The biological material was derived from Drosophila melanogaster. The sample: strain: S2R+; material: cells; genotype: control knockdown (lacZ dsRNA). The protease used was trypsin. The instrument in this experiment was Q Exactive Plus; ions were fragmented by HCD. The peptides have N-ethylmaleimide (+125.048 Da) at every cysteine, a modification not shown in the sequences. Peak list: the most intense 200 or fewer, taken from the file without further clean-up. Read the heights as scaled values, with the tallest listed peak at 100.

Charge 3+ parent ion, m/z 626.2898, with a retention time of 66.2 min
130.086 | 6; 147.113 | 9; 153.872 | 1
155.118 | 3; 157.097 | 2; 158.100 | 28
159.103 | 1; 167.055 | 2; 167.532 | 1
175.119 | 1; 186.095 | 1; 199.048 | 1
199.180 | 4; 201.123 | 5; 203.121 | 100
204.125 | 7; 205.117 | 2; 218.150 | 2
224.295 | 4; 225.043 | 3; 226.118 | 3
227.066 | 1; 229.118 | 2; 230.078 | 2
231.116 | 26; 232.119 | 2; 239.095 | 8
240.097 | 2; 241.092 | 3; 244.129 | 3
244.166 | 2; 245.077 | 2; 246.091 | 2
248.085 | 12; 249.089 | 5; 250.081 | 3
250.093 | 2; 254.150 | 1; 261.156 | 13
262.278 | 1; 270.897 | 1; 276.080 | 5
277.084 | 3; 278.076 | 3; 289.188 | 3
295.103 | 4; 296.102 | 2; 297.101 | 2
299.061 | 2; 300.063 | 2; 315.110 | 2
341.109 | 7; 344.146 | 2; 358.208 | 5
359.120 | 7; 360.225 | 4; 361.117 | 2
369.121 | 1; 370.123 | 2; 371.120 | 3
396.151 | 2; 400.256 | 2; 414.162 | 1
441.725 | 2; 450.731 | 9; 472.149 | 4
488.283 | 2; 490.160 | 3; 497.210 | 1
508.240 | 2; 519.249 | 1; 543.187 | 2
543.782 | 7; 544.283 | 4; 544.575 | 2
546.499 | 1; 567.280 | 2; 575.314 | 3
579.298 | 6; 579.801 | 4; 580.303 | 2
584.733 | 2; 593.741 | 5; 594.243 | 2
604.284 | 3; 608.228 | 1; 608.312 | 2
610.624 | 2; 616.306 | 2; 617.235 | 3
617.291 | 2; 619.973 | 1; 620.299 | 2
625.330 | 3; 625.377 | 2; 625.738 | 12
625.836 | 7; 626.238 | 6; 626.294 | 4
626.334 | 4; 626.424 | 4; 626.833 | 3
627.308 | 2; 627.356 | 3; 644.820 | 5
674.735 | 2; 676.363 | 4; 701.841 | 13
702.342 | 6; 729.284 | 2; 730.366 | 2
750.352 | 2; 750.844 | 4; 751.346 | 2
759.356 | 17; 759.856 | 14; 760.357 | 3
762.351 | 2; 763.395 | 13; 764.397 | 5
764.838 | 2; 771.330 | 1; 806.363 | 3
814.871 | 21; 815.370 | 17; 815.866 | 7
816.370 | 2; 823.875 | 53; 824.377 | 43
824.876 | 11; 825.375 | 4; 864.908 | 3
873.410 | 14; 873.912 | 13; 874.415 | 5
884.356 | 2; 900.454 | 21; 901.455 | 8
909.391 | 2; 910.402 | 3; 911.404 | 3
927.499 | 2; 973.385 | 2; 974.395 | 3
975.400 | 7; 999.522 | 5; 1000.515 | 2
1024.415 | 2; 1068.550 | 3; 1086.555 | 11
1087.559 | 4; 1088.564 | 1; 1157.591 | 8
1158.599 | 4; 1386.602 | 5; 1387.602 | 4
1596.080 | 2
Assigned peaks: 147.113 y1 +K; 261.156 y2 +N; 360.225 y3 +V; 488.283 y4 +Q; 575.314 y5 +S; 676.363 y6 +T; 763.395 y7 +S; 900.454 y8 +H; 450.731 y8(2+); 999.522 y9 +V; 1086.555 y10 +S; 543.782 y10(2+); 1157.591 y11 +A; 579.298 y11(2+); 644.820 y12(2+) +M; 701.841 y13(2+) +N; 759.356 y14(2+) +D; 823.875 y15(2+) +E; 873.410 y16(2+) +V; 231.116 b2 +MV; 130.086 y1-NH3; 244.129 y2-NH3; 441.725 y8-H2O(2+); 1068.550 y10-H2O; 750.352 y14-H2O(2+); 750.844 y14-NH3(2+); 814.871 y15-H2O(2+); 203.121 a2; 626.294 precursor(3+); 201.123 int. VE-CO; 227.066 int. ED-H2O; 229.118 int. VE; 230.078 int. DN; 245.077 int. ED; 246.091 int. NM; 341.109 int. EDN-H2O; 344.146 int. VED; 359.120 int. EDN; 361.117 int. DNM; 490.160 int. EDNM; 204.125 a2 iso1; 232.119 b2 iso1; 544.283 y10(2+) iso1; 579.801 y11(2+) iso1; 580.303 y11(2+) iso2; 702.342 y13(2+) iso1; 751.346 y14-NH3(2+) iso1; 759.856 y14(2+) iso1; 760.357 y14(2+) iso2; 764.397 y7 iso1; 815.370 y15-H2O(2+) iso1; 815.866 y15-H2O(2+) iso2; 816.370 y15-H2O(2+) iso3; 824.377 y15(2+) iso1; 824.876 y15(2+) iso2; 825.375 y15(2+) iso3; 873.912 y16(2+) iso1; 874.415 y16(2+) iso2; 901.455 y8 iso1; 1087.559 y10 iso1; 1088.564 y10 iso2; 1158.599 y11 iso1
Possible identities:
  MVEDNMASVHSTSQVNK | 0.99
Modified residues: none | Mass error: +1.1 ppm | Backbone bonds with an ion: 16 of 16 | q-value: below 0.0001 | Organism: Drosophila melanogaster